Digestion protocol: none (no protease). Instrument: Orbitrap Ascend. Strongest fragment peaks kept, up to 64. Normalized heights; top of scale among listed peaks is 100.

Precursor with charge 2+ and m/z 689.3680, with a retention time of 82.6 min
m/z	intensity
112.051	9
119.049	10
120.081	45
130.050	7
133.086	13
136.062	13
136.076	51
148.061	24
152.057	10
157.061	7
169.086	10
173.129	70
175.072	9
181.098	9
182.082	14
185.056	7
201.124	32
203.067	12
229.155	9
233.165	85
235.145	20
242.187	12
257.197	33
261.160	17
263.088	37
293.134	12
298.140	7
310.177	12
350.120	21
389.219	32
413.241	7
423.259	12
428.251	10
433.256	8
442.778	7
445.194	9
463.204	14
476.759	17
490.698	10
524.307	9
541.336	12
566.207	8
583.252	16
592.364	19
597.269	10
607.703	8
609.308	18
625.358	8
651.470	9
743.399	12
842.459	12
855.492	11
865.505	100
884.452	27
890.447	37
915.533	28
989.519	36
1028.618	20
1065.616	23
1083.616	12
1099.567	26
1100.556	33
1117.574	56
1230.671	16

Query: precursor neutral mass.
Mass (neutral) 1376.721 Da, computed as (m/z − 1.00728) × 2.

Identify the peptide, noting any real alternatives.
FLQVKEGILSDE (very strong, 99%)

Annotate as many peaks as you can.
148.061,y_1+
263.088,y_2+
350.120,y_3+
463.204,y_4+
890.447,y_8+
989.519,y_9+
1117.574,y_10+
261.160,b_2+
389.219,b_3+
915.533,b_8+
1028.618,b_9+
1230.671,b_11+
130.050,y_1-H2O+
445.194,y_4-H2O+
1099.567,y_10-H2O+
1100.556,y_10-NH3+
233.165,a_2+
173.129,internal-LS-CO
175.072,internal-SD-CO
185.056,internal-SD-H2O
201.124,internal-LS
203.067,internal-SD
413.241,internal-EGIL
428.251,internal-KEGI
120.081,Imm-F

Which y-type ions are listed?
y1, y2, y3, y4, y8, y9 and y10.

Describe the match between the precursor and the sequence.
theoretical_mz=689.3666; error=+2.0 ppm.